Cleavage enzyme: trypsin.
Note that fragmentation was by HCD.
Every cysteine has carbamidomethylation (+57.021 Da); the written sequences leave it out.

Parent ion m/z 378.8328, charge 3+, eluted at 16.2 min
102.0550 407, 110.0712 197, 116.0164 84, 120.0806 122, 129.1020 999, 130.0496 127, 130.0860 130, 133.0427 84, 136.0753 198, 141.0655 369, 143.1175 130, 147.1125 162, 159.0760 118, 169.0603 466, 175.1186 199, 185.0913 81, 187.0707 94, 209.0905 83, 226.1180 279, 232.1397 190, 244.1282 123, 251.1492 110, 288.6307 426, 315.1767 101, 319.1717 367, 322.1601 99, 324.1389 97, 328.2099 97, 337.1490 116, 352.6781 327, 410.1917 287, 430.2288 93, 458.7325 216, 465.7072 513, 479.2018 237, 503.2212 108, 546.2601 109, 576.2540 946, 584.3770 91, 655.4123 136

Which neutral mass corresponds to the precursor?
(m/z − 1.00728) × 3 = 1133.477 Da.

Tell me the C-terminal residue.
Residue: arginine (R).

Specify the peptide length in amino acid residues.
Its length is 10 residues.

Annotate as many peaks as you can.
175.1186 is y1; 232.1397 is y2; 319.1717 is y3; 479.2018 is y4; 576.2540 is y5; 288.6307 is y5^2+; 352.6781 is y6^2+; 410.1917 is y7^2+; 503.2212 is y9^2+; 187.0707 is b2; 465.7072 is y8-H2O^2+; 169.0603 is b2-H2O; 102.0550 is a1; 159.0760 is a2; 244.1282 is int. DK; 133.0427 is immonium C(cam)

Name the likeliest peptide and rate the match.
{"EGEDKPCSGR": "99%"}

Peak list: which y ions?
y1, y2, y3, y4, y5, y6, y7 and y9.